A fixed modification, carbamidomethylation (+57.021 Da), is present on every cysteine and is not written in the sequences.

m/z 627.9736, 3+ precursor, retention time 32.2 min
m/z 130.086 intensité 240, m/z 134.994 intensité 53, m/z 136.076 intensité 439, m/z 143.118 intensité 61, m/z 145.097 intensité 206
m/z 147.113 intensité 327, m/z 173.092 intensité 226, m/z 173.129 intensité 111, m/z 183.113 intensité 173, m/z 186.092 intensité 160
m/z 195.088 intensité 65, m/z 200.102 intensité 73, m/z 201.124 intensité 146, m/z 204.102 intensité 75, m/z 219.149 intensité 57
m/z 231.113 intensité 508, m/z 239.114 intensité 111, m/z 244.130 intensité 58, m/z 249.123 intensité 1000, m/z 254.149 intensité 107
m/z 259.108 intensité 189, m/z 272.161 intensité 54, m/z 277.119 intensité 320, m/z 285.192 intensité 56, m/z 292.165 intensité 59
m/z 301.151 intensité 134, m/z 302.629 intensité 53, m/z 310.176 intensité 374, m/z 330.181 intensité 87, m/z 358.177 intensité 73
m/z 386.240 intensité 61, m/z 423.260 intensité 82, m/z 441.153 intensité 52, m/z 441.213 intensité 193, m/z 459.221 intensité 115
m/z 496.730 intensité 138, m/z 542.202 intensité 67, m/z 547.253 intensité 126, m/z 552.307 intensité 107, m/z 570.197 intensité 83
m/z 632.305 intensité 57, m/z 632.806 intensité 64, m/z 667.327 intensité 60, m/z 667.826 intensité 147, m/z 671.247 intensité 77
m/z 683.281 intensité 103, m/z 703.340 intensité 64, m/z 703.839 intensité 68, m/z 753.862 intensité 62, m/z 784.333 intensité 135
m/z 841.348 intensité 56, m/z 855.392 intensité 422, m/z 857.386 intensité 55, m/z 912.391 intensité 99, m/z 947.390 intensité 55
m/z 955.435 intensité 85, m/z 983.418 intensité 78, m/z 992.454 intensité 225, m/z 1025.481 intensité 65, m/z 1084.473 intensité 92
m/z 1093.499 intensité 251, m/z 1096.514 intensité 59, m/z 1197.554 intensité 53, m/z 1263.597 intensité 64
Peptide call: EFVTAAGITHGMDELYK
Estimated probability: 99%
Chemical formula: C84H128N20O27S
Bonds covered: 13 of 16
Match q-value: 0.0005
Species: Aequorea victoria
Cleavage: one end was not made by the enzyme
Order taken from the database: E1-F2, G7-I8, G11-M12
Peak annotations:
m/z 130.086 intensité 240 y1-NH3+, m/z 134.994 intensité 53 ?, m/z 136.076 intensité 439 imm Y, m/z 143.118 intensité 61 ?, m/z 145.097 intensité 206 int. TA-CO
m/z 147.113 intensité 327 y1+, m/z 173.092 intensité 226 int. TA, m/z 173.129 intensité 111 int. VT-CO, m/z 183.113 intensité 173 int. VT-H2O, m/z 186.092 intensité 160 ?
m/z 195.088 intensité 65 int. HG, m/z 200.102 intensité 73 int. AAG, m/z 201.124 intensité 146 int. VT, m/z 204.102 intensité 75 ?, m/z 219.149 intensité 57 ?
m/z 231.113 intensité 508 ?, m/z 239.114 intensité 111 int. TH, m/z 244.130 intensité 58 int. TAA, m/z 249.123 intensité 1000 a2+, m/z 254.149 intensité 107 int. VTA-H2O
m/z 259.108 intensité 189 b2-H2O+, m/z 272.161 intensité 54 int. VTA, m/z 277.119 intensité 320 b2+, m/z 285.192 intensité 56 ?, m/z 292.165 intensité 59 y2-H2O+
m/z 301.151 intensité 134 int. TAAG, m/z 302.629 intensité 53 ?, m/z 310.176 intensité 374 y2+, m/z 330.181 intensité 87 ?, m/z 358.177 intensité 73 b3-H2O+
m/z 386.240 intensité 61 ?, m/z 423.260 intensité 82 y3+, m/z 441.153 intensité 52 int. HGMD, m/z 441.213 intensité 193 ?, m/z 459.221 intensité 115 b4-H2O+
m/z 496.730 intensité 138 y8++, m/z 542.202 intensité 67 ?, m/z 547.253 intensité 126 y9++, m/z 552.307 intensité 107 y4+, m/z 570.197 intensité 83 ?
m/z 632.305 intensité 57 y11++, m/z 632.806 intensité 64 y11++ M+1, m/z 667.327 intensité 60 y5+, m/z 667.826 intensité 147 y12++, m/z 671.247 intensité 77 ?
m/z 683.281 intensité 103 ?, m/z 703.340 intensité 64 y13++, m/z 703.839 intensité 68 y13++ M+1, m/z 753.862 intensité 62 y14++, m/z 784.333 intensité 135 ?
m/z 841.348 intensité 56 ?, m/z 855.392 intensité 422 y7+, m/z 857.386 intensité 55 ?, m/z 912.391 intensité 99 ?, m/z 947.390 intensité 55 ?
m/z 955.435 intensité 85 ?, m/z 983.418 intensité 78 ?, m/z 992.454 intensité 225 y8+, m/z 1025.481 intensité 65 ?, m/z 1084.473 intensité 92 ?
m/z 1093.499 intensité 251 y9+, m/z 1096.514 intensité 59 ?, m/z 1197.554 intensité 53 ?, m/z 1263.597 intensité 64 y11+

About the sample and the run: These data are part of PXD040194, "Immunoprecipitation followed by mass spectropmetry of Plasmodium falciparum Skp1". Species: Plasmodium falciparum 3D7. Proteins were proteolysed with trypsin. The instrument was Q Exactive HF, and the fragmentation method was HCD.